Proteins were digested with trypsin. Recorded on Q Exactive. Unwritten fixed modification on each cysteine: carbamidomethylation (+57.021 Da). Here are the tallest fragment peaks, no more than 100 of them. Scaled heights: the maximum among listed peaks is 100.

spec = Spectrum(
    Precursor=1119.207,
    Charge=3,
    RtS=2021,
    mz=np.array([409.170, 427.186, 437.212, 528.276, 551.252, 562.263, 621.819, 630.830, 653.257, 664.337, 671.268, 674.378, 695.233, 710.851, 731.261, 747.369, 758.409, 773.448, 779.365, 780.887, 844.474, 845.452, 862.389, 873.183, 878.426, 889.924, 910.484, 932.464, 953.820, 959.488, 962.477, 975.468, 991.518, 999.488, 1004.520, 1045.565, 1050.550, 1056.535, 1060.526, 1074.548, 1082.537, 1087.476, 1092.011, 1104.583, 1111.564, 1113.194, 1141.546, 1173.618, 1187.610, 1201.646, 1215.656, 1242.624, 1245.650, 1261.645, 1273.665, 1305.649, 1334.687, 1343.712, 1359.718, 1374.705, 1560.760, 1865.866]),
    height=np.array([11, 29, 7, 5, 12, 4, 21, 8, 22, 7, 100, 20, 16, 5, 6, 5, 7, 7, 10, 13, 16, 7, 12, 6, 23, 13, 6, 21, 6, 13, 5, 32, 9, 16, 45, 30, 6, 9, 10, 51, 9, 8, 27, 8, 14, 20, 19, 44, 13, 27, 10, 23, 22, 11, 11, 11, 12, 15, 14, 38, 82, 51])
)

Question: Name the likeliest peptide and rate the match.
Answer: LGFDEGKDIVVSVMSSMGEEQICAVKEVGGGK (confidence 0.99)

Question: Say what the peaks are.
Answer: y6-H2O = 528.28, b12-H2O(2+) = 621.82, b12(2+) = 630.83, y7 = 674.38, b7 = 747.37, y8 = 773.45, y15(2+) = 780.89, y9 = 844.47, b8 = 862.39, y17(2+) = 889.92, b9 = 975.47, y10 = 1004.52, b10-H2O = 1056.54, b10 = 1074.55, y21(2+) = 1092.01, precursor-H2O(3+) = 1113.19, y22(2+) = 1141.55, b11 = 1173.62, b12-H2O = 1242.62, y12 = 1245.65, b13 = 1359.72, y13 = 1374.71, y15 = 1560.76, y18 = 1865.87

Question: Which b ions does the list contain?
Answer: b7, b8, b9, b10, b11, b12 and b13.

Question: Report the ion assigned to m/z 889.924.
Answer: The ion y17(2+) accounts for m/z 889.924: the last 17 residues (SMGEEQICAVKEVGGGK), charge 2+.

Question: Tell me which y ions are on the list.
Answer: y7, y8, y9, y10, y12, y13, y15, y17, y18, y21 and y22.